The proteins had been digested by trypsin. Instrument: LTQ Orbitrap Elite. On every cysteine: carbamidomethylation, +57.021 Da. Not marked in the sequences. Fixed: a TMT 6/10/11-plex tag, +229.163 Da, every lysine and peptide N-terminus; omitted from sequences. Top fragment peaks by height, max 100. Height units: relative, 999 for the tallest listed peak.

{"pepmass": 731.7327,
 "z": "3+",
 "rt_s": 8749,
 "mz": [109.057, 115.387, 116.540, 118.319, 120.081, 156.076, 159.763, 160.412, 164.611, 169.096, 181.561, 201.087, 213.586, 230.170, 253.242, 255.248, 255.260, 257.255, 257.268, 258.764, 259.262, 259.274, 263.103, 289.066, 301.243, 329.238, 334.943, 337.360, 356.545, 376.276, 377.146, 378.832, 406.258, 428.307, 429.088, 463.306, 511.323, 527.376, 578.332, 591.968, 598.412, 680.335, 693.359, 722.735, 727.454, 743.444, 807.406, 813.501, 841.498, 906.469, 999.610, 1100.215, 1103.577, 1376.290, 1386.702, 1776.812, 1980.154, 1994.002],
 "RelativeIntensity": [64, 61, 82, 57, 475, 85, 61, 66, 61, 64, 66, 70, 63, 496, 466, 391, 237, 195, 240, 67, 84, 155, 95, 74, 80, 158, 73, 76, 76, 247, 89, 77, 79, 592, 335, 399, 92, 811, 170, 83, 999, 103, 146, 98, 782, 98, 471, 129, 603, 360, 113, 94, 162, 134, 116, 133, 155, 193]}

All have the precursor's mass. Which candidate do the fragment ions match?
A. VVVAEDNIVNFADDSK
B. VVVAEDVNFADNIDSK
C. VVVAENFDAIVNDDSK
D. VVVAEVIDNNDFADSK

Candidate C: VVVAENFDAIVNDDSK. Matched b and y ions: 9 for A, 8 for B, 12 for C and 8 for D.

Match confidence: confident, 99%
Peaks accounted for: 120.081 = immonium F | 201.087 = AE internal | 230.170 = whole tag | 263.103 = FD internal | 301.243 = a1 | 329.238 = b1 | 376.276 = y1 | 377.146 = NFD internal | 428.307 = b2 | 463.306 = y2 | 527.376 = b3 | 578.332 = y3 | 598.412 = b4 | 693.359 = y4 | 727.454 = b5 | 807.406 = y5 | 813.501 = a6 | 841.498 = b6 | 906.469 = y6